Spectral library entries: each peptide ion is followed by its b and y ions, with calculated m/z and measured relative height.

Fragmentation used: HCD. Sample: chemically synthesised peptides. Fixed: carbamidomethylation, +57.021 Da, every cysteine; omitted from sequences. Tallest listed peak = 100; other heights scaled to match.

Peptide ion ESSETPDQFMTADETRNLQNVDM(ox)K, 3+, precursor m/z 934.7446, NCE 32
- [147.113,24%] (y1)
- [205.091,3%] (y3++)
- [217.082,96%] (b2)
- [294.148,100%] (y2)
- [304.114,16%] (b3)
- [409.175,13%] (y3)
- [433.157,13%] (b4)
- [508.244,29%] (y4)
- [534.204,43%] (b5)
- [567.290,1%] (y9++)
- [622.286,23%] (y5)
- [631.257,1%] (b6)
- [739.849,12%] (y12++)
- [746.284,3%] (b7)
- [775.367,17%] (y13++)
- [825.891,19%] (y14++)
- [891.411,37%] (y15++)
- [977.472,2%] (y8)
- [1021.411,2%] (b9)
- [1028.975,14%] (y17++)
- [1086.488,21%] (y18++)
- [1133.573,4%] (y9)
- [1135.015,44%] (y19++)
- [1147.995,4%] (b20++)
- [1185.539,32%] (y20++)
- [1234.621,58%] (y10)
- [1250.060,5%] (y21++)
- [1253.499,3%] (b11)
- [1293.576,2%] (y22++)
- [1363.663,8%] (y11)
- [1478.690,8%] (y12)
- [1549.728,17%] (y13)

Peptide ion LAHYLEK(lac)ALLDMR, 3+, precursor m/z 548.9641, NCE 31
- [175.119,45%] (y1)
- [185.128,9%] (b2)
- [243.129,11%] (b4++)
- [306.159,100%] (y2)
- [322.187,25%] (b3)
- [324.181,3%] (y5++)
- [364.192,1%] (b6++)
- [421.186,35%] (y3)
- [459.758,3%] (y7++)
- [464.250,16%] (b7++)
- [485.251,15%] (b4)
- [534.270,49%] (y4)
- [598.335,20%] (b5)
- [647.354,43%] (y5)
- [670.366,4%] (b11++)
- [718.392,38%] (y6)
- [727.377,19%] (b6)
- [918.508,4%] (y7)
- [927.493,17%] (b7)
- [998.531,28%] (b8)
- [1111.615,6%] (b9)

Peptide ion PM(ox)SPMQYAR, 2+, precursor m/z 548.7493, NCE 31
- [175.119,49%] (y1)
- [245.095,36%] (b2)
- [246.156,9%] (y2)
- [332.127,16%] (b3)
- [383.189,11%] (y6++)
- [409.219,4%] (y3)
- [426.705,5%] (y7++)
- [537.278,9%] (y4)
- [668.318,10%] (y5)
- [765.371,46%] (y6)
- [852.403,100%] (y7)
- [999.439,9%] (y8)